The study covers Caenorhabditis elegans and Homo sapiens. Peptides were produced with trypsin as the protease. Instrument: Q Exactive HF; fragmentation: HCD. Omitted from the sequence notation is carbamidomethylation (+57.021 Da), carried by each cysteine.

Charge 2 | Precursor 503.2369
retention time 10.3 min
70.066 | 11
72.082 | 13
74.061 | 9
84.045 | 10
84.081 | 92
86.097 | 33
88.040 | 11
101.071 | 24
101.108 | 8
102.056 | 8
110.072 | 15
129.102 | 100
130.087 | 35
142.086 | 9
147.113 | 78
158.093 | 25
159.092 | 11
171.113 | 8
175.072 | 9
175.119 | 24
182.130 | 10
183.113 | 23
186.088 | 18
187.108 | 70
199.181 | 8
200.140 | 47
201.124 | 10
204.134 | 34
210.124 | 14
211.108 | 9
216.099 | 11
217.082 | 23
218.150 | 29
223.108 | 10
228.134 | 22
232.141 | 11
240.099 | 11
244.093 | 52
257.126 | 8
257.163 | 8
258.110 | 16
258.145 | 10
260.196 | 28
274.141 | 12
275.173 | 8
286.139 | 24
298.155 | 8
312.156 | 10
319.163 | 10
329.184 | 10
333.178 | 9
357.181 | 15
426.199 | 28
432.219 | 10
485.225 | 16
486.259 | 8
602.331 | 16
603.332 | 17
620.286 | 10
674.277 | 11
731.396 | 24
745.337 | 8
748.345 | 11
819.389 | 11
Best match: KWQDEDGK
How sure: 90%
Competing matches: -
Mods: none | Formula: C43H64N12O16 | Mass error: +2.9 ppm | Cleavages seen: 3 of 7 | Observed mass: 1004.459 Da | Order taken from the database: K1-E5
Peaks accounted for:
imm(E-H2O): 84.045
imm(K-NH3): 84.081
imm(D): 88.040
imm(Q): 101.071
a1+: 101.108
imm(E): 102.056
y1-H2O+: 129.102
y1-NH3+: 130.087
y1+: 147.113
imm(W): 159.092
y2-NH3+: 187.108
y2+: 204.134
b2-NH3+: 298.155
y3+: 319.163